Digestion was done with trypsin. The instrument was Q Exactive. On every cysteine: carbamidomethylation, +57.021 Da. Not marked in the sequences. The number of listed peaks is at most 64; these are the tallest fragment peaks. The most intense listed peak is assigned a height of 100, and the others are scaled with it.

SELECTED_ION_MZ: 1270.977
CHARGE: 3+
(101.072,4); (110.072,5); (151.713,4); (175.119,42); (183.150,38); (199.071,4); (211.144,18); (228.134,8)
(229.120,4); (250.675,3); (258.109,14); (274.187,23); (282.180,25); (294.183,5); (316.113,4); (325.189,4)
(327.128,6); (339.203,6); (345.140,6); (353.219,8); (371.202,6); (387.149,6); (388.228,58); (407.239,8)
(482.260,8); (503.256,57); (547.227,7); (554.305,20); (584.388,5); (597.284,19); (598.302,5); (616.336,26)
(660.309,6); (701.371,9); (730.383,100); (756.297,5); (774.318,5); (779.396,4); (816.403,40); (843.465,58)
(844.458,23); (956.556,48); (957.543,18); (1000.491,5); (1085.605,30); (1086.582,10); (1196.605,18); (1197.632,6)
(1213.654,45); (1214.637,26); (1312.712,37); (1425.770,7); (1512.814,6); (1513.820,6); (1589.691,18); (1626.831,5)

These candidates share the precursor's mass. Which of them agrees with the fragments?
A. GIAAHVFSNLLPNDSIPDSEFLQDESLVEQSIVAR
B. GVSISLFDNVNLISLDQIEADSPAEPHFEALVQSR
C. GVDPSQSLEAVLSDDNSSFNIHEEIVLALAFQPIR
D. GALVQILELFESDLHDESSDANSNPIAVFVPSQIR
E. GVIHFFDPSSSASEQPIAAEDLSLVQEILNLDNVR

GVIHFFDPSSSASEQPIAAEDLSLVQEILNLDNVR, choice E.

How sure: 0.99
Matched peaks:
* 175.12 = y1
* 274.19 = y2
* 388.23 = y3
* 503.26 = y4
* 616.34 = y5
* 730.38 = y6
* 843.47 = y7
* 956.56 = y8
* 1085.61 = y9
* 1213.65 = y10
* 1312.71 = y11
* 1512.81 = y13
* 407.24 = b4
* 554.31 = b5
* 701.37 = b6
* 816.40 = b7
* 1000.49 = b9
* 371.20 = y3-NH3
* 1196.61 = y10-NH3
* 183.15 = internal-PI-CO
* 211.14 = internal-PI
* 228.13 = internal-VQ
* 229.12 = internal-DL
* 258.11 = internal-EQ
* 282.18 = internal-PIA
* 316.11 = internal-AED
* 327.13 = internal-SEQ-H2O
* 339.20 = internal-QPI
* 345.14 = internal-SEQ
* 353.22 = internal-PIAA
* 387.15 = internal-DPSS
* 482.26 = internal-PIAAE
* 547.23 = internal-HFFD
* 597.28 = internal-PIAAED
* 101.07 = immonium Q
* 110.07 = immonium H
* 1513.82 = y13 13C